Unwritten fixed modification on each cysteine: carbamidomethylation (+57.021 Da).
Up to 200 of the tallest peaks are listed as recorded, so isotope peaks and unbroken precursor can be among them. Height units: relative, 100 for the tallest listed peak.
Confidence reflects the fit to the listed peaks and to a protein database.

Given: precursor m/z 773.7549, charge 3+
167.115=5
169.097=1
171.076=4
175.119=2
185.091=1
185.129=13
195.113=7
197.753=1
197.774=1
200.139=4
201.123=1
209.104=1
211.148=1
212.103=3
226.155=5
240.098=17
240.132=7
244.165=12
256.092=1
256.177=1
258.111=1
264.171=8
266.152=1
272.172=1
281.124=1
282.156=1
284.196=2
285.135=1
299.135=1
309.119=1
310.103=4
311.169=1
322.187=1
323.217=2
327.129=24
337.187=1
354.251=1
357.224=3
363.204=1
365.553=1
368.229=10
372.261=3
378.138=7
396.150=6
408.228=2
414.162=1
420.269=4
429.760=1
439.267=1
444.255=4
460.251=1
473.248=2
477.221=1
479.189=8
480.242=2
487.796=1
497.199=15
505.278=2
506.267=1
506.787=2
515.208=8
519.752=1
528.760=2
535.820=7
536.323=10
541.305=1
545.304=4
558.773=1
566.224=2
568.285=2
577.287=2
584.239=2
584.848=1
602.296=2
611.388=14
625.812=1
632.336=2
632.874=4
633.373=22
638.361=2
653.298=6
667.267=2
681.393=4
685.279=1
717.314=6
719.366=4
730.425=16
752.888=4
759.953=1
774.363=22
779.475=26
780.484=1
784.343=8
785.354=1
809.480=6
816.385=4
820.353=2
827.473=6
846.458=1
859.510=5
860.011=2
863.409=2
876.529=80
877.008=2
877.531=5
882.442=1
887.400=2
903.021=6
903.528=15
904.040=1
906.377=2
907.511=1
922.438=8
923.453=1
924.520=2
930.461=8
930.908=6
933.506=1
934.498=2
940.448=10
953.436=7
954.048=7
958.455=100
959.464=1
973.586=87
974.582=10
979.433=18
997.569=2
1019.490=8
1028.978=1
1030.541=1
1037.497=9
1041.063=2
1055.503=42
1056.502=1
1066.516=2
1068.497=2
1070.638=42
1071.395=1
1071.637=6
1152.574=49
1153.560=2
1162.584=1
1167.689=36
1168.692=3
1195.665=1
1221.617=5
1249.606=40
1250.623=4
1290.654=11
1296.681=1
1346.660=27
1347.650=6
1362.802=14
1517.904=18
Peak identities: y(2) +PK (244.165), y(3) +K (372.261), y(6) +PAA (611.388), y(8) +PA (779.475), y(9) +P (876.529), y(10) +P (973.586), y(11) +P (1070.638), y(11)(2+) (535.820), y(12) +P (1167.689), y(13)(2+) +P (632.874), y(14)(2+) +P (681.393), y(15) +R (1517.904), y(17)(2+) +TV (859.510), y(18)(2+) +S (903.021), b(2) +(pyro)-QQ (240.098), b(3) +S (327.129), b(4) +S (414.162), b(5) +T (515.208), b(9) (958.455), b(10) +P (1055.503), b(11) +P (1152.574), b(12) +P (1249.606), b(13) +P (1346.660), y(2)-18 (226.155), y(3)-18 (354.251), b(3)-18 (309.119), b(3)-17 (310.103), b(4)-18 (396.150), b(5)-18 (497.199), b(6)-18 (584.239), b(7)-18 (685.279), b(8)-18 (784.343), b(9)-18 (940.448), b(10)-18 (1037.497), b(10)-17(2+) (519.752), b(19)-17(2+) (930.461), a(2) (212.103), a(3) (299.135), a(12) (1221.617), PA internal (169.097), PP internal (195.113), AK internal (200.139), TV internal (201.123), APA internal (240.132), VR internal (256.177), PPA internal (266.152), APAA internal (311.169), PAPA internal (337.187), TVR internal (357.224), PPPA internal (363.204), PAAK internal (368.229), STVR internal (444.255), PPPPA internal (460.251), PPAPAA internal (505.278), y(8) 13C (780.484), y(17)(2+) 13C (860.011), y(9) 13C (877.531), b(9) 13C (959.464), y(10) 13C (974.582), b(10) 13C (1056.502), y(11) 13C (1071.637), y(12) 13C (1168.692)
Peptide call: (pyro)-QQSSTSTVRPPPPPPPAPAAKPK - 0.99
Mods: cyclisation to pyroglutamate on the N-terminus; Formula: C104H167N29O31; Calculated mass: 2318.2383 Da; Share of listed intensity explained: 70%; Backbone bonds with an ion: 16 of 22; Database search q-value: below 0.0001; Protein match: Myosin-1 (SMACR_05008, A0A8S8ZZM2); Observed mass: 2318.243 Da; Residues the ladder does not order: Q1-Q2, T7-V8, P16-A17, P18-A20, P22-K23
Another precursor seems to contribute: ALEEDEEPKNVIHVDEPNSR (3+, m/z 774.04): y(1) (175.119), b(2) (185.129), y(4) (473.248), y(6) (717.314), y(7) (816.385), y(8) (953.436)

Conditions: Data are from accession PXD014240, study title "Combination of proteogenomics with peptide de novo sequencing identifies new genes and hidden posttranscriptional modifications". The specimen is from Sordaria macrospora. Conditions of this sample: strain: R19027 (wild type); genotype: wild type; genome: PRJNA391581; material: mycelium; time: 7 days; medium: BMM liquid medium; method: trypsin digestion, pH 8. Proteins were proteolysed with trypsin.